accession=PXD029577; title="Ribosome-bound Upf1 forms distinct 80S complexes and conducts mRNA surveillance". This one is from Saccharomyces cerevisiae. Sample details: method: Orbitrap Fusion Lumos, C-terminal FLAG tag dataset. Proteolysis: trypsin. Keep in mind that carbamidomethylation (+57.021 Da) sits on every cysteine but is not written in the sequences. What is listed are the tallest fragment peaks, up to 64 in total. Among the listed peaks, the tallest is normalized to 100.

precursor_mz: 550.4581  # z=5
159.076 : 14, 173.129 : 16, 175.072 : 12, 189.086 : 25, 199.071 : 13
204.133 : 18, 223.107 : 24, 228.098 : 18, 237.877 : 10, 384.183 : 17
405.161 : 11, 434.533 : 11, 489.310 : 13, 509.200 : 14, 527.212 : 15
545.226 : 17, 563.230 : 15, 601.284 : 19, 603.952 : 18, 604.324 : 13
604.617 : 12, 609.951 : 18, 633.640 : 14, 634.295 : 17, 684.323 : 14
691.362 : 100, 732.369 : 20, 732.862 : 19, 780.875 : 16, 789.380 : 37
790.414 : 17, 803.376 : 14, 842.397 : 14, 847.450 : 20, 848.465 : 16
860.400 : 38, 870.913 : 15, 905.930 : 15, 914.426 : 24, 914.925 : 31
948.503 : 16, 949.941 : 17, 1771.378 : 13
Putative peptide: STDTASLSSASYNNYHTHHTAANLGK
Confidence: 90%
Cleavages seen: 10 of 25; Source protein: mRNA-binding protein PUF3 (PUF3, Q07807); Residues: 112-137; Protein's organism: Saccharomyces cerevisiae; Stretches of unproven order: S1-T2, D3-T4, A5-S6, L7-S9, N14-T17, H18-L24, G25-K26
Annotated peaks:
m/z 789.380: y14++
m/z 914.925: y16++ isotope
m/z 189.086: b2
m/z 914.426: y16++
m/z 732.369: y13++
m/z 609.951: y16+++
m/z 204.133: y2
m/z 949.941: y17++
m/z 545.226: b6-H2O
m/z 780.875: y14-NH3++
m/z 948.503: y9
m/z 870.913: y15++
m/z 563.230: b6
m/z 633.640: y17+++
m/z 405.161: b4